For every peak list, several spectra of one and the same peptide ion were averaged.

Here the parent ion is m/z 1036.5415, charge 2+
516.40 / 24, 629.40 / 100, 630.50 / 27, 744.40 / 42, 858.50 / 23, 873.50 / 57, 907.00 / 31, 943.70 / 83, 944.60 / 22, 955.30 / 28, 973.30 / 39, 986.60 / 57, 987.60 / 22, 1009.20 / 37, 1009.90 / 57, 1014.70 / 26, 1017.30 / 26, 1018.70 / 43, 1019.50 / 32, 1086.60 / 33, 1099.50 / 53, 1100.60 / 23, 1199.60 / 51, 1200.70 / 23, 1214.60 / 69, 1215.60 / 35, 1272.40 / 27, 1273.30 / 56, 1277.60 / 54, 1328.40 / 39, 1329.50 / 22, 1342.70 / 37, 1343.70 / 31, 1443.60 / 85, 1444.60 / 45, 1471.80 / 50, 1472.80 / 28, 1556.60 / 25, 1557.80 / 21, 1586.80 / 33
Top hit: SVGLEDEKDLLEDLGQALK (confident, 99%)
Monoisotopic mass: 2071.0685 Da
Matched intensity: 70%
Backbone bonds with an ion: 12 of 18
Species: Rattus norvegicus
Order not fixed by the main ion series: S1-V2, G3-E5, G15-A17, L18-K19
Annotation:
ion	m/z
y5	516.40
y6	629.40
y6 iso1	630.50
y7	744.40
b8 or y15^2	858.50
y8	873.50
b17^2	907.00
y17^2	943.70
b9	973.30
y9	986.60
y9 iso1	987.60
b10	1086.60
y10	1099.50
y10 iso1	1100.60
b11	1199.60
b11 iso1	1200.70
y11	1214.60
y11 iso1	1215.60
y12	1342.70
y12 iso1	1343.70
b13	1443.60
b13 iso1	1444.60
y13	1471.80
y13 iso1	1472.80
b14	1556.60
y14	1586.80

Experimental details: Sample species: Rattus norvegicus. The data were collected using CID fragmentation. Fragment m/z values are accurate only to about 0.5.